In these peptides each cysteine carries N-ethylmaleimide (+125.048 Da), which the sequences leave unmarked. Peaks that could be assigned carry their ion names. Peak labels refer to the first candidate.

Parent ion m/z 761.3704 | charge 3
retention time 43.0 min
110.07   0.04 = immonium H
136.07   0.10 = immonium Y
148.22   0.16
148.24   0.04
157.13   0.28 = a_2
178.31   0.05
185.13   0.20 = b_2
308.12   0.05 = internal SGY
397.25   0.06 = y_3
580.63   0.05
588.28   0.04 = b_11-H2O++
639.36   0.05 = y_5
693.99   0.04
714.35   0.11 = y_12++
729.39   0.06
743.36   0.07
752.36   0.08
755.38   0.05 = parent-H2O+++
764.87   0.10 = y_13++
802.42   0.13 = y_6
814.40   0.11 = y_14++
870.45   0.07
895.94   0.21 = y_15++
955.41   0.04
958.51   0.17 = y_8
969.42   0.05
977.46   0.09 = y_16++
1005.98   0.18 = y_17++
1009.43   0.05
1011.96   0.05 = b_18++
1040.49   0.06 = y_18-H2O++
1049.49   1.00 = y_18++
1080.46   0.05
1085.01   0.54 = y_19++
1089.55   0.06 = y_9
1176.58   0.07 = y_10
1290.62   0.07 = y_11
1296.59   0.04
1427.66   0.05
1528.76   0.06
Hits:
* IASGYYVTHNSMGVYNQHLK - 99%
Monoisotopic mass: 2281.0950 Da | Precursor mass error: -2.5 ppm | Explained intensity: 80% | Bonds covered: 16 of 19 | Measured neutral mass: 2281.089 Da | Order not fixed by the main ion series: G13-V14, N16-Q17, L19-K20

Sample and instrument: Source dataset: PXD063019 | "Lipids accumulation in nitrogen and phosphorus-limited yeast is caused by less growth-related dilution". Species in the dataset: Yarrowia lipolytica and Rhodotorula toruloides. Proteins were digested with trypsin. Peptides were fragmented with HCD.